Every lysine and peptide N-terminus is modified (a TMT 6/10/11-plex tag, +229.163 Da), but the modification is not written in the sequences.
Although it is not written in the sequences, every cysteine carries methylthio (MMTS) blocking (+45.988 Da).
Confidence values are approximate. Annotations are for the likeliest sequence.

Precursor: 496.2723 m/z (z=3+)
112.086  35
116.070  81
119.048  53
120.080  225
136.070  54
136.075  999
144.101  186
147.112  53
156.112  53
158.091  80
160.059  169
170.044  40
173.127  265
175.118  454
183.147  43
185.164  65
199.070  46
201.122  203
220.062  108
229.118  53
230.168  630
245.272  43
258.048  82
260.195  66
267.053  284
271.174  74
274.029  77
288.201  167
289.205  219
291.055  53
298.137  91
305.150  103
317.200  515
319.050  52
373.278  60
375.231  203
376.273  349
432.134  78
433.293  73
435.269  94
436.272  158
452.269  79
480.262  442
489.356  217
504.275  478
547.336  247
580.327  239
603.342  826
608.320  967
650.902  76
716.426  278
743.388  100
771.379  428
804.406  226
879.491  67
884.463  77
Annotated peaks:
112.09 → immonium R-NH3
136.08 → immonium Y
158.09 → y1-NH3
173.13 → SI-CO internal
175.12 → y1
201.12 → SI internal
229.12 → VE internal
230.17 → whole tag
271.17 → y2-NH3
288.20 → y2
289.21 → a1
317.20 → b1
375.23 → y3
452.27 → a2
480.26 → b2
504.28 → y4
580.33 → a3
603.34 → y5
608.32 → b3
716.43 → y6
743.39 → a4
771.38 → b4
879.49 → y7
884.46 → b5
Top hit: SYQYLVESIR (confidence 0.99)
PTMs: only the fixed ones; Formula: C65[13C]4H108N15[15N]O20; Share of listed intensity explained: 69%; Bonds covered: 9 of 9; Order taken from the database: none

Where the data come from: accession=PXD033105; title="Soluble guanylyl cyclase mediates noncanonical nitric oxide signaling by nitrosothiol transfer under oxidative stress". Species in the dataset: Mus musculus and Rattus norvegicus. The enzyme used for digestion was trypsin. Spectrometer: Q Exactive HF.